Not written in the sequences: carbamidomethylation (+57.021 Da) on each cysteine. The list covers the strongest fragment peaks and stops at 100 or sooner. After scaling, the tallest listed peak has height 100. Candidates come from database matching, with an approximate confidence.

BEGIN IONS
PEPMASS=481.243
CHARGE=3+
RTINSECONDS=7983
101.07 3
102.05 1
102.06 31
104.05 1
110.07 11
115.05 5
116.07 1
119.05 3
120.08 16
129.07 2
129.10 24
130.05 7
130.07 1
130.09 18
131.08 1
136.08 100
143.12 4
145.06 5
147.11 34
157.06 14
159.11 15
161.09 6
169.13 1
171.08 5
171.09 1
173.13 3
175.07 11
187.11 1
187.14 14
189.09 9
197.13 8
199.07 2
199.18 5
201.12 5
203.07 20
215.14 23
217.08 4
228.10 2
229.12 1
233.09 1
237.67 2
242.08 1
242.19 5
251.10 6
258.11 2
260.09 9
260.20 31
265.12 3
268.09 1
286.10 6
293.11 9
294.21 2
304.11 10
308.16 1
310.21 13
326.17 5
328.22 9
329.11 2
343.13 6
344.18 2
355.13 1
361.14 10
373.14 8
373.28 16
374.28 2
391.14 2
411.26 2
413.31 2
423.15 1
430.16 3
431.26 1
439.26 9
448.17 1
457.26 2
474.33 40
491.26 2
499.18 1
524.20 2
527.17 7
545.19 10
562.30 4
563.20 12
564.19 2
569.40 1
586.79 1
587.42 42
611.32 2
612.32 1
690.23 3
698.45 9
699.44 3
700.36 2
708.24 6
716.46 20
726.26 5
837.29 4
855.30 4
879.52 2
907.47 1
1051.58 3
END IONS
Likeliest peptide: SDTSGDYEITLLK, 99%
Mods: none
Bonds covered: 11 of 12
Species: Homo sapiens
Observed mass: 1440.707 Da
Peak assignments: 102.06 Imm-E, 129.10 y1-H2O, 130.09 y1-NH3, 136.08 Imm-Y, 145.06 int(SG), 147.11 y1, 161.09 int(TS-CO), 171.08 int(TS-H2O), 175.07 a2, 187.14 y3++, 189.09 int(TS), 197.13 int(IT-H2O), 199.07 int(DT-H2O), 203.07 b2, 215.14 int(IT), 217.08 int(DT), 237.67 y4++, 242.08 int(SGD-H2O), 242.19 y2-H2O, 260.09 int(SGD), 260.20 y2, 265.12 int(YE-CO), 286.10 b3-H2O, 293.11 int(YE), 294.21 y5++, 304.11 b3, 310.21 int(ITL-H2O), 326.17 int(EIT-H2O), 328.22 int(ITL), 344.18 int(EIT), 361.14 int(DTSG), 373.14 b4-H2O, 373.28 y3, 391.14 b4, 423.15 int(SGDY), 430.16 b5-H2O, 431.26 y7-H2O++, 448.17 b5, 474.33 y4, 545.19 b6-H2O, 563.20 b6, 569.40 y5-H2O, 587.42 y5, 611.32 y11-H2O++, 698.45 y6-H2O, 708.24 b7-H2O, 716.46 y6, 726.26 b7, 837.29 b8-H2O, 855.30 b8, 879.52 y7, 1051.58 y9

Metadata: The sample was taken from Homo sapiens. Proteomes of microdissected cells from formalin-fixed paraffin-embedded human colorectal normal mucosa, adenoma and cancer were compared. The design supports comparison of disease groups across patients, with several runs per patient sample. Conditions of this sample: material: colorectal tissue, microdissected cells (FFPE); clinical group: adenoma. The protease here was trypsin. The spectra were recorded with HCD fragmentation.